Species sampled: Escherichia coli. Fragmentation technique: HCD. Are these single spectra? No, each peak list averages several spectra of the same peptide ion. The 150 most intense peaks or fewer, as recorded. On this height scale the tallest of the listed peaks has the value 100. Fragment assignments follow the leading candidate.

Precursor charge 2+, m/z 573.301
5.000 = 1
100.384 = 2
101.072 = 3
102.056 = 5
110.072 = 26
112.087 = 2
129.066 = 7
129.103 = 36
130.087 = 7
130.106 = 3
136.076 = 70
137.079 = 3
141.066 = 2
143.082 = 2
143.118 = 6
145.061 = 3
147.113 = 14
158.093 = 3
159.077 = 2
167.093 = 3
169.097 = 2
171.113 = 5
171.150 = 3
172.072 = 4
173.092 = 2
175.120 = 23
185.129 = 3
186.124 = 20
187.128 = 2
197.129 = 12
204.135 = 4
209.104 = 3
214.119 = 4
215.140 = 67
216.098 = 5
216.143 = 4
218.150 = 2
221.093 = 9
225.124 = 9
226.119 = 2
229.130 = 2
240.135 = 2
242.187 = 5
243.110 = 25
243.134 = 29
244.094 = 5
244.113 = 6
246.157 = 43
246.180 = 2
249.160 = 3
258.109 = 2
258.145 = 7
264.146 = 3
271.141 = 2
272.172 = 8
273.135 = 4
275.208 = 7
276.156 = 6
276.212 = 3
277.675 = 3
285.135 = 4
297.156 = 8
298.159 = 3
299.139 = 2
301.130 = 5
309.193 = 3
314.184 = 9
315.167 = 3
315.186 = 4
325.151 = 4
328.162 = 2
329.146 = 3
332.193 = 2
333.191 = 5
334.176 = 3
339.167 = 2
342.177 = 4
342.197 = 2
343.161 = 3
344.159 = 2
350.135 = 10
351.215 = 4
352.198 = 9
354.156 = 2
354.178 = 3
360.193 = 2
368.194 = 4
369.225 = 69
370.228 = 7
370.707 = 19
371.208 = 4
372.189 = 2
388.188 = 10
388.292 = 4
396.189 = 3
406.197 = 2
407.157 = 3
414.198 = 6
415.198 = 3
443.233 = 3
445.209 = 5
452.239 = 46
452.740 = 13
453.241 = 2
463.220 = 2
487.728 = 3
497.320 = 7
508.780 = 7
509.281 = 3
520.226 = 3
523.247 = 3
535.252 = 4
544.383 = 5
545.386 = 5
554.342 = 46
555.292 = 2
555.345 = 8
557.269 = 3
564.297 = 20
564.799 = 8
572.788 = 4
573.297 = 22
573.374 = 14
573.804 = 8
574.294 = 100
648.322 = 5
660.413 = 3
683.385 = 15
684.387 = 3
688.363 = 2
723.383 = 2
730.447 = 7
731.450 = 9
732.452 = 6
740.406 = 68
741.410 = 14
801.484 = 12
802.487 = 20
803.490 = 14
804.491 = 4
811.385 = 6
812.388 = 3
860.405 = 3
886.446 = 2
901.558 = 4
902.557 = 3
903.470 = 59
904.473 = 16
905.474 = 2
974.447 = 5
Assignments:
  136.08 Y immonium
  369.23 y3+
  740.41 y7+
  215.14 a2+
  903.47 y8+
  452.24 y8++
  554.34 y5+
  243.13 b2+
  175.12 y1+
  573.30 prec++
  564.30 prec-H2O++
  186.12 internal GK
  370.71 y7++
  904.47 y8+ isotope
  683.39 y6+
  741.41 y7+ isotope
  452.74 y8++ isotope
  350.14 internal YGE
  388.19 b3-H2O+
  352.20 y3-NH3+
  221.09 internal YG
  225.12 b2-H2O+
  297.16 internal EGK-H2O
  272.17 y2+
  573.80 prec++ isotope
  564.80 prec-H2O++ isotope
  555.35 y5+ isotope
  508.78 y9++
  370.23 y3+ isotope
  497.32 y4+
  445.21 b4-H2O+
  333.19 y6-H2O++
  102.06 a1+
  244.09 internal GEG
  371.21 y7++ isotope
  351.22 y3-H2O+
  216.14 a2+ isotope
  137.08 Y immonium isotope
  277.68 y5++
  407.16 internal YGEG
  684.39 y6+ isotope
  443.23 y8-H2O++
  315.17 internal EGK
  158.09 y1-NH3+
  298.16 internal EGK-H2O isotope
  334.18 internal LYG
  509.28 y9++ isotope
  905.47 y8+ 2nd isotope
  453.24 y8++ 2nd isotope
  372.19 internal GEGK
  342.20 y6++
  187.13 internal GK isotope
  406.20 b3+
  112.09 R-NH3 immonium
  463.22 b4+
  886.45 y8-NH3+
  723.38 y7-NH3+
Call: ELYGEGKPPR
Confidence in the match: secure
Alternative assignments: none found
Molecular formula: C51H80N14O16; Matched intensity: 57%; Bond coverage: 9 of 9